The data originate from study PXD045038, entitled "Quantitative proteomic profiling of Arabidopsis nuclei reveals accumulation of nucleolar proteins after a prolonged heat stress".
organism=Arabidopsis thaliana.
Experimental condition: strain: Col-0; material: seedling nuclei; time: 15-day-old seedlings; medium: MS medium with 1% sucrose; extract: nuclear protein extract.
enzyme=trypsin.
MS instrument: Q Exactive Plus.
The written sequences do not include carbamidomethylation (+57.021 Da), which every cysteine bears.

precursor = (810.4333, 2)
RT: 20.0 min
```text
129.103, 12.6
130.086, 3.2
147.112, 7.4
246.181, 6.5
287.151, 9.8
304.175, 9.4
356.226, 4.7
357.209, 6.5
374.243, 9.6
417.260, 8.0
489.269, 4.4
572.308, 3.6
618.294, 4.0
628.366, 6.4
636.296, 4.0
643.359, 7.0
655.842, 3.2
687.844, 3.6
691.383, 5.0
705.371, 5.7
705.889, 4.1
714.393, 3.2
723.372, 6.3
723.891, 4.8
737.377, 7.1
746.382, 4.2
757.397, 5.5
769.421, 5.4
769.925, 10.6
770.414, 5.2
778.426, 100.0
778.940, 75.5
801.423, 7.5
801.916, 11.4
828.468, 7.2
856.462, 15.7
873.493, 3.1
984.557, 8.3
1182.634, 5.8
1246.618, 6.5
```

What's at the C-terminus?
Lysine [K].

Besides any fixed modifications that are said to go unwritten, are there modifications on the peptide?
Affirmative: oxidation on M9.

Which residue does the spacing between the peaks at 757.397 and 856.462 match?
A residue mass of 99.068, that of valine (V), matches the observed gap of 99.065.

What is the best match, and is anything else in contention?
FRLPENVKM[Oxidation]DQVK
Certainty: 99%

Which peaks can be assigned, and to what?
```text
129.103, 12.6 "y1-H2O"
130.086, 3.2 "y1-NH3"
147.112, 7.4 "y1"
246.181, 6.5 "y2"
287.151, 9.8 "b2-NH3"
304.175, 9.4 "b2"
356.226, 4.7 "y3-H2O"
357.209, 6.5 "y3-NH3"
374.243, 9.6 "y3"
417.260, 8.0 "b3"
489.269, 4.4 "y4"
572.308, 3.6 "none"
618.294, 4.0 "y5-H2O"
628.366, 6.4 "none"
636.296, 4.0 "y5"
643.359, 7.0 "b5"
655.842, 3.2 "none"
687.844, 3.6 "b11++"
691.383, 5.0 "none"
705.371, 5.7 "none"
705.889, 4.1 "none"
714.393, 3.2 "none"
723.372, 6.3 "none"
723.891, 4.8 "none"
737.377, 7.1 "b12++"
746.382, 4.2 "y6-H2O"
757.397, 5.5 "b6"
769.421, 5.4 "none"
769.925, 10.6 "none"
770.414, 5.2 "none"
778.426, 100.0 "parent-CH4SO++"
778.940, 75.5 "none"
801.423, 7.5 "parent-H2O++"
801.916, 11.4 "parent-NH3++"
828.468, 7.2 "a7"
856.462, 15.7 "b7"
873.493, 3.1 "none"
984.557, 8.3 "b8"
1182.634, 5.8 "none"
1246.618, 6.5 "b10"
```

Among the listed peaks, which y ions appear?
y1, y2, y3, y4 and y5.

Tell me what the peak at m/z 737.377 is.
m/z 737.377 represents b12++, namely the first 12 residues (FRLPENVKMDQV), charge 2+.